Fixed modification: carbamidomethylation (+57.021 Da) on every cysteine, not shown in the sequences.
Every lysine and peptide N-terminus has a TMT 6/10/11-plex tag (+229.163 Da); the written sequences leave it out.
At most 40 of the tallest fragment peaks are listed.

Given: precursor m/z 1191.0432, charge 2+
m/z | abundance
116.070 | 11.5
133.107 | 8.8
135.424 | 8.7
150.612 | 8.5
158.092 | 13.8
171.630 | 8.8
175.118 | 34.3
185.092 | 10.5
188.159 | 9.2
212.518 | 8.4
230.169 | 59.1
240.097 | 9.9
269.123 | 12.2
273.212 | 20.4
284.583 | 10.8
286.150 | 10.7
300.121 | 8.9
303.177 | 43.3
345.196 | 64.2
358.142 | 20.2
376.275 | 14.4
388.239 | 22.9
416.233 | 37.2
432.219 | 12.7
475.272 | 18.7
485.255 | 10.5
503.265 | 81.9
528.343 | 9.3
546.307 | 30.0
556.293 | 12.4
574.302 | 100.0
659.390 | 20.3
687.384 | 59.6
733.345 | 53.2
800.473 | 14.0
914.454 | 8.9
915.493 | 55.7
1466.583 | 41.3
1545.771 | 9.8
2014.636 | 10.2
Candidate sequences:
* DASALLDPMECTDTAEEQR (near certain, 99%)
Modified residues: only the fixed ones
Calculated monoisotopic mass: 2380.0725 Da
Precursor error: -0.3 ppm
Species: Homo sapiens
Stretches of unproven order: P8-D13, T14-E16
Assignments:
574.302: b4+
503.265: b3+
345.196: b1+
687.384: b5+
230.169: tag ion
915.493: b7+
733.345: y6+
303.177: y2+
1466.583: y12+
416.233: b2+
175.118: y1+
546.307: a4+
388.239: a2+
659.390: a5+
358.142: internal PME
475.272: a3+
800.473: b6+
158.092: y1-NH3+
432.219: y3+
556.293: b4-H2O+
286.150: y2-NH3+
485.255: b3-H2O+

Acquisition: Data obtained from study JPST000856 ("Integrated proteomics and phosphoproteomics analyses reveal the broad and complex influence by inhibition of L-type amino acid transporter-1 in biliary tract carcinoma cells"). Organism(s): Homo sapiens. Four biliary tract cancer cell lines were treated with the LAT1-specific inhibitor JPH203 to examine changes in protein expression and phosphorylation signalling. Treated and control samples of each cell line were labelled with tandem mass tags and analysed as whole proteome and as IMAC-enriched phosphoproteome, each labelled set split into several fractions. The sample: strain: KKU-100; material: biliary tract cancer cells; extract: whole proteome. Protease for the digest: trypsin. The instrument in this experiment was Q Exactive.